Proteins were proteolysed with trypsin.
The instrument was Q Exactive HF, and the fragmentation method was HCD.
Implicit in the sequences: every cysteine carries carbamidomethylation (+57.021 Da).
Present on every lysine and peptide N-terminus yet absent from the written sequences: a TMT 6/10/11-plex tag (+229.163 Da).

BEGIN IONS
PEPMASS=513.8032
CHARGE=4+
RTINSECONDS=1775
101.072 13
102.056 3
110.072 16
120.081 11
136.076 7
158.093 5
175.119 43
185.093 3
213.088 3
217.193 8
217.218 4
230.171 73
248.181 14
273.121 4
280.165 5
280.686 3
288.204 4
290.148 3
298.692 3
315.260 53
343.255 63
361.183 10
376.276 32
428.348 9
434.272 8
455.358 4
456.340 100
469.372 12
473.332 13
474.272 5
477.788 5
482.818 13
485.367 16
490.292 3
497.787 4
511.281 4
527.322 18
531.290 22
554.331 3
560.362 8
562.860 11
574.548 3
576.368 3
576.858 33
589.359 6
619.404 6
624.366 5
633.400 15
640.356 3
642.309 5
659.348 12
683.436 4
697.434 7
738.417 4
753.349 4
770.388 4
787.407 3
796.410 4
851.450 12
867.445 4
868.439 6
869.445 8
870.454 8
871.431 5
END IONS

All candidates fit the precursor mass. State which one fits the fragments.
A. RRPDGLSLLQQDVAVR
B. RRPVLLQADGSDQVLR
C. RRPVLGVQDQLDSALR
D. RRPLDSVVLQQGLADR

D

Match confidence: confident, 99%
Peak annotations: 230.171 -> tag ion, 175.119 -> y1, 576.858 -> b8 2+, 531.290 -> y5, 527.322 -> b7 2+, 633.400 -> b9 2+, 101.072 -> immonium Q, 659.348 -> y6, 361.183 -> y3, 434.272 -> b5 2+, 697.434 -> b10 2+, 477.788 -> b6 2+, 158.093 -> y1-NH3, 474.272 -> y4, 770.388 -> y7-NH3, 273.121 -> y2-NH3, 290.148 -> y2, 787.407 -> y7